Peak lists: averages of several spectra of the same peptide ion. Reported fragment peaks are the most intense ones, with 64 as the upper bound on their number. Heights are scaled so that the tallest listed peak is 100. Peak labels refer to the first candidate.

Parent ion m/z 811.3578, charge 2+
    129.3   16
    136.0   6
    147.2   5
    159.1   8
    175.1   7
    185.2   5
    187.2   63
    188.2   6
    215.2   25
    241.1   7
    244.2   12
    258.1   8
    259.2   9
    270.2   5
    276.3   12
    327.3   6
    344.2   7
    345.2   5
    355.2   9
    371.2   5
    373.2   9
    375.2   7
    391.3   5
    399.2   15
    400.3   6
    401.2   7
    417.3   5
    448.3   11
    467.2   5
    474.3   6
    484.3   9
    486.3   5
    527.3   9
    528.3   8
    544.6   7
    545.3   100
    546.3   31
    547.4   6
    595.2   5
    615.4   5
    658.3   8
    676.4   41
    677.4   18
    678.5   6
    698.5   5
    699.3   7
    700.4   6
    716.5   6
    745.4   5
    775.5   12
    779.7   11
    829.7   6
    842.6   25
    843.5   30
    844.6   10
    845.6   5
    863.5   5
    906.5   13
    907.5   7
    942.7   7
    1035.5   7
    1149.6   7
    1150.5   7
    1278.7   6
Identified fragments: 147.2: y1, 276.3: y2, 391.3: y3, 448.3: y4, 545.3: y5, 676.4: y6, 775.5: y7, 906.5: y8, 1035.5: y9, 1149.6: y10, 1278.7: y11, 215.2: b2, 344.2: b3, 716.5: b6, 129.3: y1-18, 259.2: y2-17, 373.2: y3-18, 527.3: y5-18, 658.3: y6-18, 699.3: b6-17, 187.2: a2, 546.3: y5 iso1, 677.4: y6 iso1, 907.5: y8 iso1
Hits:
#1 TLEENEMVMPGDEK (almost certain, 99%)
Mods: none; Elemental formula: C66H108N16O27S2; Calculated mass: 1620.7011 Da

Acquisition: Organism(s): Zea mays. The data were collected using HCD fragmentation. Low-resolution MS/MS; allow 0.5 m/z on fragment masses.